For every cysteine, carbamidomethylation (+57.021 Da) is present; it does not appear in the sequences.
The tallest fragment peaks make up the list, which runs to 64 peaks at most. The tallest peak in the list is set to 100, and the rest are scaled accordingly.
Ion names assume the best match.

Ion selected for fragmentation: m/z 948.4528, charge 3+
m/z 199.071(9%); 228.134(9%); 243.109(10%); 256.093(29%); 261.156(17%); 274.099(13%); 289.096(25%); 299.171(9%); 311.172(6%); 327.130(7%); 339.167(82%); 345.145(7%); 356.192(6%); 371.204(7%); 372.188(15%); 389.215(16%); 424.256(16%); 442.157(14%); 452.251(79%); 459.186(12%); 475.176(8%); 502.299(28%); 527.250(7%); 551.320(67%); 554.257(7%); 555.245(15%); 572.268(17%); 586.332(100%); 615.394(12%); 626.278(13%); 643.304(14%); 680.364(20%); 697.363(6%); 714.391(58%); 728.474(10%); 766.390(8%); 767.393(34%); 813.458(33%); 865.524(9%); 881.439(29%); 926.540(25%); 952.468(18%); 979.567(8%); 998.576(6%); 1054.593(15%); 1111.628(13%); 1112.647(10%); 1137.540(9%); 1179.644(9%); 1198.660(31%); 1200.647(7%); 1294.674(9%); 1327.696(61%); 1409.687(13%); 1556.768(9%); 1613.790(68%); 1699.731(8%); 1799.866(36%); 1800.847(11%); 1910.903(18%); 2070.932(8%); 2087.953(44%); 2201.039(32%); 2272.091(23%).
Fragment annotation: y2 = 261.156 | y3 = 389.215 | y4 = 502.299 | y6 = 728.474 | y7 = 865.524 | y8 = 979.567 | y10 = 1179.644 | y11 = 1294.674 | y12 = 1409.687 | y13 = 1556.768 | y14 = 1613.790 | y15 = 1799.866 | y17 = 2087.953 | y18 = 2201.039 | y19 = 2272.091 | b3 = 274.099 | b4 = 345.145 | b5 = 459.186 | b6 = 572.268 | b7 = 643.304 | y3-18 = 371.204 | y3-17 = 372.188 | y16-17 = 1910.903 | y17-17 = 2070.932 | b2-18 = 199.071 | b3-18 = 256.093 | b4-18 = 327.130 | b5-17 = 442.157 | b6-18 = 554.257 | b6-17 = 555.245 | b7-17 = 626.278 | internal-GAN = 243.109 | internal-ANL = 299.171 | internal-LQN = 356.192 | internal-CQW = 475.176
Top candidate: DTGANLAICQWGFDDEANHLLLQNK, high, 99%
Formula: C123H187N35O41S
Precursor mass error: +0.7 ppm
Bond coverage: 18 of 24

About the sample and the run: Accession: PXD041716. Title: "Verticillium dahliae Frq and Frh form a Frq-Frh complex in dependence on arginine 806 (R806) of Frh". The material is from Verticillium dahliae JR2. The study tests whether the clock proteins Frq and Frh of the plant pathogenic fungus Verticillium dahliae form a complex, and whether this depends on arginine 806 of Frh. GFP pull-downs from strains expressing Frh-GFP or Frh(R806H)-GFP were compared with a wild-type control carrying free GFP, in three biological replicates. Sample details: strain: JR2; material: mycelium; medium: simulated xylem medium; time: 2 days; extract: GFP pull-down eluate. Proteolysis: trypsin. Spectrometer: Q Exactive HF. Fragment m/z values are singly charged equivalents where a charge could be assigned, and as recorded otherwise.